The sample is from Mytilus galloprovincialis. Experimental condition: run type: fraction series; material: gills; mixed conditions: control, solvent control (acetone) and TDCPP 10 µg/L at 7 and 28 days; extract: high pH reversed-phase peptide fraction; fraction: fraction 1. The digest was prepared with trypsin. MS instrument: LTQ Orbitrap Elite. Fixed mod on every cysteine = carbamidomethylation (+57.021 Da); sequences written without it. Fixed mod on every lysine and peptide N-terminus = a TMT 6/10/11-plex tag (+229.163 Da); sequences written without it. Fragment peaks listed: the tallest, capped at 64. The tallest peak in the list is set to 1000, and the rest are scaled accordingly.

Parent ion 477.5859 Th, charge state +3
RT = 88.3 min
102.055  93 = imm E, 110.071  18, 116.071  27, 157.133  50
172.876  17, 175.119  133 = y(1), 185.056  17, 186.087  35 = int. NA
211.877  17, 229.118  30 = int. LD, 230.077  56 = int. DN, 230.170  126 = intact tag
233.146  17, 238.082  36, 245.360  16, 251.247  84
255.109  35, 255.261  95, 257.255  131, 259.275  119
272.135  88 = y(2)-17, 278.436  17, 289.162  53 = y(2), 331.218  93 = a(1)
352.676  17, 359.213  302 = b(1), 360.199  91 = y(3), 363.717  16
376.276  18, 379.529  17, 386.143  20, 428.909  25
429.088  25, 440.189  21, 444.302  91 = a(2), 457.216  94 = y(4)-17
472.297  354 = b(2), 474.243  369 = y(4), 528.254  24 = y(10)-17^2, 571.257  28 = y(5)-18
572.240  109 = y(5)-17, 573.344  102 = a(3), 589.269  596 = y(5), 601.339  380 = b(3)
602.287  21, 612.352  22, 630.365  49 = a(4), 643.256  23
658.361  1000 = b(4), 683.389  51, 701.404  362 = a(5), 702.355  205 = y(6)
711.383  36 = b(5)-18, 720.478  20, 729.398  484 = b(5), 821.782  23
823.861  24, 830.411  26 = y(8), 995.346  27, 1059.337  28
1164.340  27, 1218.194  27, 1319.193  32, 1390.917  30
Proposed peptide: ELEGALDNANR (very strong, 99%)
Molecular formula: C56[13C]4H100N17[15N]O22
Theoretical neutral mass: 1429.7364 Da
Bonds covered: 10 of 10
Stretches of unproven order: none